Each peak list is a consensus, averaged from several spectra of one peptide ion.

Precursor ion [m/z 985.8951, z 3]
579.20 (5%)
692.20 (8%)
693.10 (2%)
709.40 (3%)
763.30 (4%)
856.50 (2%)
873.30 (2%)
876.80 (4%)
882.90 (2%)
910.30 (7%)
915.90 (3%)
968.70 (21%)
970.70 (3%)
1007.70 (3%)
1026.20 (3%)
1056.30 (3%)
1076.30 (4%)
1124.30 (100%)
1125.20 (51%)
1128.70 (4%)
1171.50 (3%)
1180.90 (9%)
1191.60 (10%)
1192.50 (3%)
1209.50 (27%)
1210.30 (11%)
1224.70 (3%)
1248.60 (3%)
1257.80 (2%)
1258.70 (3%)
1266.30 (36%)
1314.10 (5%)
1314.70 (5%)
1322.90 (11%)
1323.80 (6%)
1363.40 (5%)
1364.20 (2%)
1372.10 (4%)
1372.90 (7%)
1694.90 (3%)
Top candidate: IVVLNGIPVNIIDYIKPAFIPESQFR, probability 90%
PTMs: none | Monoisotopic mass: 2954.6634 Da | Intensity explained: 59% | Protein's organism: Schizosaccharomyces pombe | Residues the ladder does not order: I1-V3, P8-V9, I11-K16, P17-I20, P21-R26
Labelled peaks: 1124.30 [y19²⁺], 1266.30 [y22²⁺], 1209.50 [y21²⁺], 968.70 [y16²⁺], 1322.90 [y23²⁺], 1191.60 [y10], 1180.90 [y20²⁺], 1363.40 [y24-H2O²⁺], 763.30 [y6], 1192.50 [y10+i], 1026.20 [y17²⁺], 709.40 [b7]

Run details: Sample: Schizosaccharomyces pombe. Ion dissociation was performed by CID. Fragment m/z values are accurate only to about 0.5.